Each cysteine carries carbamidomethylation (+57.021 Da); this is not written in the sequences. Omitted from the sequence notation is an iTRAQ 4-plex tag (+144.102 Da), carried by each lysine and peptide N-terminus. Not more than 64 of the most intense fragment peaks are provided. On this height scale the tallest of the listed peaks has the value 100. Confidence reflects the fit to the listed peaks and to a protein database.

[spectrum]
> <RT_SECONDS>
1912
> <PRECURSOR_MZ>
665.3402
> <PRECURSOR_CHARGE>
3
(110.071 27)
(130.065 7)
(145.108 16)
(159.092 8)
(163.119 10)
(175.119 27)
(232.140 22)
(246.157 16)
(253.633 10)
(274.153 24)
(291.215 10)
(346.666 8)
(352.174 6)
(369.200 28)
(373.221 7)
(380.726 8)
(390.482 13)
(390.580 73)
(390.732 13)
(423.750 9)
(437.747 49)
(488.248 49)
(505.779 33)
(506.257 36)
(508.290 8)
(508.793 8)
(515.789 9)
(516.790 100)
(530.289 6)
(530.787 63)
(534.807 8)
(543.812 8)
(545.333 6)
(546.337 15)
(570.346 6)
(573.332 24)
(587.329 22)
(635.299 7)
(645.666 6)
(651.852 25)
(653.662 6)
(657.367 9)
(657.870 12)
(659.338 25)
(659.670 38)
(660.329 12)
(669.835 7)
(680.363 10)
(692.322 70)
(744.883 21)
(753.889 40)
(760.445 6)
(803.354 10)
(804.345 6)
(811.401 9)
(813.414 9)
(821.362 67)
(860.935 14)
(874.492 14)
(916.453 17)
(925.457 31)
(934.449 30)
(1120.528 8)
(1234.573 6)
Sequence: EVDKNWLEGEHHGR (confident)
Modifications: only the fixed ones | Calculated mass: 1993.0010 Da | Intensity explained: 64% | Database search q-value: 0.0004 | From protein: Vinexin (SORBS3, O60504) | Location: 412-425 | Observed mass: 1992.999 Da
Annotated peaks: 110.071 H immonium; 145.108 cleaved tag; 159.092 W immonium; 175.119 y1; 232.140 y2; 246.157 a1; 253.633 y4++; 274.153 b1; 346.666 y6++; 352.174 y3-NH3; 369.200 y3; 373.221 b2; 380.726 b4++; 437.747 b5++; 488.248 b3; 506.257 y4; 530.787 b6++; 587.329 b7++; 635.299 y5; 651.852 b8++; 659.338 p-H2O+++; 659.670 p-NH3+++; 680.363 b9++; 692.322 y6; 744.883 b10++; 753.889 y11++; 760.445 b4; 803.354 y7-H2O; 804.345 y7-NH3; 811.401 y12++; 813.414 b11++; 821.362 y7; 860.935 y13++; 874.492 b5; 934.449 y8; 1120.528 y9; 1234.573 y10

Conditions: The sample derives from Homo sapiens. Conditions of this sample: strain: HCT116; material: cells; health: colorectal cancer; itraq mix: metastatic clone (116, 117) vs non-metastatic parent clone (114, 115). Proteins were cut into peptides with trypsin. The measurements were made on LTQ Orbitrap Velos.